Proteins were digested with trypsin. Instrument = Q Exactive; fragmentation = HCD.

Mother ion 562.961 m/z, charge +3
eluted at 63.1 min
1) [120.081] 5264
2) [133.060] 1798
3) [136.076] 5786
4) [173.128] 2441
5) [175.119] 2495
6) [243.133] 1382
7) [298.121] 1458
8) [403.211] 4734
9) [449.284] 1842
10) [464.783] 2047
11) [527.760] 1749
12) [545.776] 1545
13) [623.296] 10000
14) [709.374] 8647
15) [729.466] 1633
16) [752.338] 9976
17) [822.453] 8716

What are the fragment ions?
| m/z | ion |
|---|---|
| 136.076 | imm. Y |
| 175.119 | y1+ |
| 243.133 | internal-EL |
| 403.211 | y3+ |
| 449.284 | b4+ |
| 623.296 | y5+ |
| 709.374 | b6+ |
| 752.338 | y6+ |
| 822.453 | b7+ |

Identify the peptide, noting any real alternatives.
HIVVMELIEGYPMR, probability 99%

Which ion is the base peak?
The signal at m/z 623.296 is annotated y5+: the last 5 residues (GYPMR), charge 1+.

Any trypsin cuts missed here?
No missed sites.

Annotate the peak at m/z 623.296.
The annotation at m/z 623.296 is y5+, which stands for the last 5 residues (GYPMR), charge 1+.

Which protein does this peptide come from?
Serine/threonine-protein kinase RIO2 (RIO2, P40160), residues 185 to 198.